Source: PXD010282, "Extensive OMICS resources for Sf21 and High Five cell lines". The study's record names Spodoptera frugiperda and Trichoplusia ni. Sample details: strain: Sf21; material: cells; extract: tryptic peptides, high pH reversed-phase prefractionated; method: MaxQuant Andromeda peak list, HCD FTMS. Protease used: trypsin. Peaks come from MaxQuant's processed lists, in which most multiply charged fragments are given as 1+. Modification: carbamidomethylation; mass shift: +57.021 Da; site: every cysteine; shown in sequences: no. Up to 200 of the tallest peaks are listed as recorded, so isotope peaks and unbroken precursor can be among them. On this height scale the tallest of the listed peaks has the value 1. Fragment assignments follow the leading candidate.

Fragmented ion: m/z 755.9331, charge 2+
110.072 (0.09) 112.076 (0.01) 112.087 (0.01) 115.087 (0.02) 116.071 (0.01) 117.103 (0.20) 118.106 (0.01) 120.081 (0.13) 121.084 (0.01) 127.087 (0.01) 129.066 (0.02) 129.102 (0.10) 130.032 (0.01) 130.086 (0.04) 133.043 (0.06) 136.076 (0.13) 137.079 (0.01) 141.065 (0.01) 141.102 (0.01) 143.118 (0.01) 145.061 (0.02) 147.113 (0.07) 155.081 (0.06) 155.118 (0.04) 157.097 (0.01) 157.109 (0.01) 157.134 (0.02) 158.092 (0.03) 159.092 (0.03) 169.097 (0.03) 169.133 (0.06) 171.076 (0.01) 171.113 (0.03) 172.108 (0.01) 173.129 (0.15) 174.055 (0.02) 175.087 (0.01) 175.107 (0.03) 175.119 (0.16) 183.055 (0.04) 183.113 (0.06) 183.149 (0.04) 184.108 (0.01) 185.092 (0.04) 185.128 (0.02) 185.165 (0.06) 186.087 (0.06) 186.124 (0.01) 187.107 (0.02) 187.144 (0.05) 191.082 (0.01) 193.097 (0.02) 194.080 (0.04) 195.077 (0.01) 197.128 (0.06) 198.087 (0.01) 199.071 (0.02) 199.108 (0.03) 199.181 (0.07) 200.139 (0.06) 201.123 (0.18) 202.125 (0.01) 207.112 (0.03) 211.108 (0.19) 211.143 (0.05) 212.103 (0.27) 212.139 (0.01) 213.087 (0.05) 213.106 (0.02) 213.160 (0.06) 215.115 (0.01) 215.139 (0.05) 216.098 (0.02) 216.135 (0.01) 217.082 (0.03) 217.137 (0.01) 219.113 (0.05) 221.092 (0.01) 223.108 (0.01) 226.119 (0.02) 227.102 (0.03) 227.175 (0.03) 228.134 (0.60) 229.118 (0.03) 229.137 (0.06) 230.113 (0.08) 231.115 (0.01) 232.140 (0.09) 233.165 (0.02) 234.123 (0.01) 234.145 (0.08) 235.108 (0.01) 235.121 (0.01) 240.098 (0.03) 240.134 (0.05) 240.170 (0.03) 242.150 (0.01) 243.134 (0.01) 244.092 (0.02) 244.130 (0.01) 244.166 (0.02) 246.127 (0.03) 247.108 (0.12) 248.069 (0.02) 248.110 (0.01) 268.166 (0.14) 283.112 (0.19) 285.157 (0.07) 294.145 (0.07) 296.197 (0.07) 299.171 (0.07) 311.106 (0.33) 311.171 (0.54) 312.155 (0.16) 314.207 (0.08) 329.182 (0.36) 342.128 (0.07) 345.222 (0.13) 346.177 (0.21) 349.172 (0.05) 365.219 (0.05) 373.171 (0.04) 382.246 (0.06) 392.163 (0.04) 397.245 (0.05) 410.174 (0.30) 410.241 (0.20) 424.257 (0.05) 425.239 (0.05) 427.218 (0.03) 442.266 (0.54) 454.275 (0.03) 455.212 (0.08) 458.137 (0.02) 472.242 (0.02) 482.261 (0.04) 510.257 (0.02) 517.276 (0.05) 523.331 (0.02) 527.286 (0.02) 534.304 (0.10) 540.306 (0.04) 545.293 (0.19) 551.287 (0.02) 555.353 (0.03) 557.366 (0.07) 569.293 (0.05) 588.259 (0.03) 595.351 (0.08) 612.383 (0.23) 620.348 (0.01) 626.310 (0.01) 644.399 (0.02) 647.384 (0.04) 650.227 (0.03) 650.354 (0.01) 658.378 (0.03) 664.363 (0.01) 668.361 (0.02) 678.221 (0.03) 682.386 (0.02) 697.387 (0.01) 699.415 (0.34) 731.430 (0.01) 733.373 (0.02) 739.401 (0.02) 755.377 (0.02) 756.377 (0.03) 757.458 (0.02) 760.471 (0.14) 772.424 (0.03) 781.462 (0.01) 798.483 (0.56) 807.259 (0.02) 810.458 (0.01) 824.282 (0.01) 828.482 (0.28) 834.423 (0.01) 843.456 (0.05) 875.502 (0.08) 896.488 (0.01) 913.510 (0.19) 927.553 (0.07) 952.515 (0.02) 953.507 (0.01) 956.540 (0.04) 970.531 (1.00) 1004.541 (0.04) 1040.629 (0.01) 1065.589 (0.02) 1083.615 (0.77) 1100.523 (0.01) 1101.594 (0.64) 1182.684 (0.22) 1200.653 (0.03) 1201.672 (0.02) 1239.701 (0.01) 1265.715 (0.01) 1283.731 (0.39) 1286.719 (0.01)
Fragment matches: 175.119 = y1 +R | 232.140 = y2 +G | 345.222 = y3 +L | 612.383 = y6 +PAV | 699.415 = y7 +S | 798.483 = y8 +V | 913.510 = y9 +D | 970.531 = y10 +G | 1083.615 = y11 +L | 1182.684 = y12 +V | 1283.731 = y13 +T | 228.134 = b2 +VQ | 329.182 = b3 +T | 157.109 = y1-H2O | 158.092 = y1-NH3 | 215.115 = y2-NH3 | 595.351 = y6-NH3 | 682.386 = y7-NH3 | 781.462 = y8-NH3 | 896.488 = y9-NH3 | 952.515 = y10-H2O | 953.507 = y10-NH3 | 1265.715 = y13-H2O | 697.387 = y14-H2O++ | 211.108 = b2-NH3 | 311.171 = b3-H2O | 312.155 = b3-NH3 | 410.241 = b4-H2O | 200.139 = a2 | 141.102 = int PA-CO | 143.118 = int LG-CO | 157.097 = int SP-CO | 169.097 = int PA | 171.113 = int LG | 173.129 = int TV-CO | 183.113 = int TV-H2O | 185.092 = int SP | 185.165 = int VL-CO | 187.107 = int VS | 201.123 = int TV | 212.103 = int QT-H2O | 213.160 = int VL | 230.113 = int QT | 268.166 = int PAV | 296.197 = int TVL-H2O | 314.207 = int TVL | 442.266 = int QTVL | 112.087 = imm. R-NH3 | 202.125 = int TV M+1 | 213.106 = int QT-H2O M+1 | 229.137 = b2 M+1 | 231.115 = int QT M+1
Likeliest peptide: VQTVLGDVSPAVLGR
Confidence: 99%
Elemental formula: C66H115N19O21 | Intensity explained: 54% | Bond coverage: 11 of 14 | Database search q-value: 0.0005